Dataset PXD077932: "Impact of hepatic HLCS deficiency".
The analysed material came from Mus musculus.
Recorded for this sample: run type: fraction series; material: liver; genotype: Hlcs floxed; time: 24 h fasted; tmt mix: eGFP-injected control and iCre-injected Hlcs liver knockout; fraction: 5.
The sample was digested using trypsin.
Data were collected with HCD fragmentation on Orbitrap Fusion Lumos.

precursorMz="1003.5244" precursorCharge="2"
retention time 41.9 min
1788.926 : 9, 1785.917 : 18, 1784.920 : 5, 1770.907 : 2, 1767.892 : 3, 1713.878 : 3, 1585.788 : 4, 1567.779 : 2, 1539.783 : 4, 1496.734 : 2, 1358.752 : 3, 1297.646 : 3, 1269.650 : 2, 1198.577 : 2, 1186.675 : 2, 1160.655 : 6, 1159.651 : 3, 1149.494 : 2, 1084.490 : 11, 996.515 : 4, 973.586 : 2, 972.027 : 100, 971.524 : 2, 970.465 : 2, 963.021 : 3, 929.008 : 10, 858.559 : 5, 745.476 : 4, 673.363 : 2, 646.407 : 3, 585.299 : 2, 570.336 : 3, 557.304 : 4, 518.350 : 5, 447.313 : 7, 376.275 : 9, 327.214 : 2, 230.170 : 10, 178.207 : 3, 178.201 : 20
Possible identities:
#1 LGREEATM[Oxidation]EDIVQAAK[TMT6plex] (prob. 90%)
Modified residues: oxidation on M8 and a TMT 6/10/11-plex tag on K16
Error: -0.5 ppm
From protein: Bile salt export pump (Abcb11, Q9QY30)
Species: Mus musculus
Neutral mass: 2005.034 Da
Peak labels: {"y1": 376.275, "y2": 447.313, "y3": 518.350, "y4": 646.407, "y5": 745.476, "y6": 858.559, "y7": 973.586, "b3": 327.214, "b5": 585.299, "b10-CH4SO": 1084.490, "a5": 557.304, "precursor-CH4SO²⁺": 971.524, "tag ion": 230.170}